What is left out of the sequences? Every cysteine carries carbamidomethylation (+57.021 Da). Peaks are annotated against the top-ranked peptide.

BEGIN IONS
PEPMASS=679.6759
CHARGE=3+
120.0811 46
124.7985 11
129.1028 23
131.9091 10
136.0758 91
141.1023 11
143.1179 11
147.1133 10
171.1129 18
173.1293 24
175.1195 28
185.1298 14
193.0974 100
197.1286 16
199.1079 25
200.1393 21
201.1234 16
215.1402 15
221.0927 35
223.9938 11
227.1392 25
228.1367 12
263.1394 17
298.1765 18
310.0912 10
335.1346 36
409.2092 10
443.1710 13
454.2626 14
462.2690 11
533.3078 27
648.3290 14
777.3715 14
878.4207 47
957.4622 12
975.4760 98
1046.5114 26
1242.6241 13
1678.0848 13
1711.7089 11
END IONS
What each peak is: y1 +R (175.1195), y4 +SLS (462.2690), y5 +A (533.3078), y6 +D (648.3290), y7 +E (777.3715), y8 +T (878.4207), y9 +P (975.4760), y10 +A (1046.5114), b2 +GY (221.0927), b3 +N (335.1346), y9-18 (957.4622), b12-18 (1242.6241), a2 (193.0974), int VA-28 (143.1179), int VA (171.1129), int TV-28 (173.1293), int TL-18 (197.1286), int PT (199.1079), int NI-28 (200.1393), int TV (201.1234), int TL (215.1402), int NI (228.1367), imm. Y (136.0758)
Plausible peptides:
  GYNIETLTVAPTEDASLSR (almost certain, 99%)
Monoisotopic mass: 2036.0062 Da; Precursor mass error: -0.2 ppm; Explained intensity: 73%; Bond coverage: 10 of 18; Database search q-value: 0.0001; Measured neutral mass: 2036.006 Da

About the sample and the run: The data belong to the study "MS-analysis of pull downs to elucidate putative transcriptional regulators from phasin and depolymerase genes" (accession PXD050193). The sample originates from Cupriavidus necator H16. Recorded for this sample: strain: Re2058/pCB113 (derived from H16); material: promoter pull-down eluate from crude protein extract; medium: mineral salts medium with canola oil and urea; treatment: promoter DNA pull-down. Protease for the digest: trypsin. Instrument used: Q Exactive HF. Where isotope peaks gave a fragment's charge, it was converted to its singly charged m/z.